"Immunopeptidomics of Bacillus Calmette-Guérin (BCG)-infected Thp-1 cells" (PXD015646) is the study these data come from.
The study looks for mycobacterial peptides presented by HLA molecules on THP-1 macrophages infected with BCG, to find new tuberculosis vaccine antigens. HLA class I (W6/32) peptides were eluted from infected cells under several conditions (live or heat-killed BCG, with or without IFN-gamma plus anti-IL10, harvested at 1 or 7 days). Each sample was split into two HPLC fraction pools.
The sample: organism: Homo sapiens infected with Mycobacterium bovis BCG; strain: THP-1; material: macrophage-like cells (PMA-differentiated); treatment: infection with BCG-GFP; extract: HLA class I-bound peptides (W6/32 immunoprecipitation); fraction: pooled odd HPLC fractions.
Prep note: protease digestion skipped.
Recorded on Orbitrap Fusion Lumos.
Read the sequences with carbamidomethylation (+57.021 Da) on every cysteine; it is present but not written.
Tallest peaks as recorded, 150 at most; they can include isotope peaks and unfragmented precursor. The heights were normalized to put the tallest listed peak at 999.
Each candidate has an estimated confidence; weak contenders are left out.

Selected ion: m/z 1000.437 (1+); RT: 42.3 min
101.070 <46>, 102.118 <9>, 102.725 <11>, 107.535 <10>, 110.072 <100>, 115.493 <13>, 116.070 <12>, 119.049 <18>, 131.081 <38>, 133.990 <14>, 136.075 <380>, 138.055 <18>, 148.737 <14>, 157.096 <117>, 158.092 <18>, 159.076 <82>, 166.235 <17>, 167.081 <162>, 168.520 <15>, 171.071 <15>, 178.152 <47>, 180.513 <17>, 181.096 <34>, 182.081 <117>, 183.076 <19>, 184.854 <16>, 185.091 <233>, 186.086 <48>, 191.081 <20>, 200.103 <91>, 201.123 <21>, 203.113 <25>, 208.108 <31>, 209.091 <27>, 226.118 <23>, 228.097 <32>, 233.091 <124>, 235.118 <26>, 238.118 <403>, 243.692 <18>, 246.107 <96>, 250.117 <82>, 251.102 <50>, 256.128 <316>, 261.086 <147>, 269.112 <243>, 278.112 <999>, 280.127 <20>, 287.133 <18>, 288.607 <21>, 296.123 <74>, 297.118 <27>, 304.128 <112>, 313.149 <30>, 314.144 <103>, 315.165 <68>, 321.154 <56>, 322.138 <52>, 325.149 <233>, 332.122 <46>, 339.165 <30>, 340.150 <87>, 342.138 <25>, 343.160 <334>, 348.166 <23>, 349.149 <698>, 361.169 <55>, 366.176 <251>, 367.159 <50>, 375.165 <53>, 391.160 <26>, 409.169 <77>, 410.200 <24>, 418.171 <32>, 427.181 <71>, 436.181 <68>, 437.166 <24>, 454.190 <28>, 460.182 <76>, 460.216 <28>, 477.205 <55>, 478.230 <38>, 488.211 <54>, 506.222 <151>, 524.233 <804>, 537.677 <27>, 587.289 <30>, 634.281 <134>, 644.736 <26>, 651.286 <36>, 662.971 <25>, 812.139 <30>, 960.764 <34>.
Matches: {"YNAQPSASY": "99%"}
Mods: none | Elemental formula: C44H61N11O16 | Calculated mass: 999.4298 Da | Bonds covered: 7 of 8 | Source protein: RNA-binding protein 14 (RBM14, Q96PK6) | Location: 402-410 | Measured neutral mass: 999.430 Da | Order not shown by the fragments: Y1-N2
Ions assigned: 101.070 = immonium Q, 131.081 = internal SA-28, 136.075 = immonium Y, 157.096 = internal PS-28, 158.092 = internal NA-28, 159.076 = internal SA, 167.081 = internal PS-18, 182.081 = y(1), 185.091 = internal PS, 186.086 = internal NA, 200.103 = internal AQ, 226.118 = internal QP, 228.097 = internal SAS-18, 238.118 = internal PSA-18, 246.107 = internal SAS, 250.117 = a(2), 251.102 = y(2)-18, 256.128 = internal PSA, 269.112 = y(2), 278.112 = b(2), 313.149 = internal QPS, 314.144 = internal NAQ, 321.154 = a(3), 322.138 = y(3)-18, 340.150 = y(3), 343.160 = internal PSAS, 349.149 = b(3), 409.169 = y(4)-18, 427.181 = y(4), 460.182 = b(4)-17, 477.205 = b(4), 506.222 = y(5)-18, 524.233 = y(5), 634.281 = y(6)-18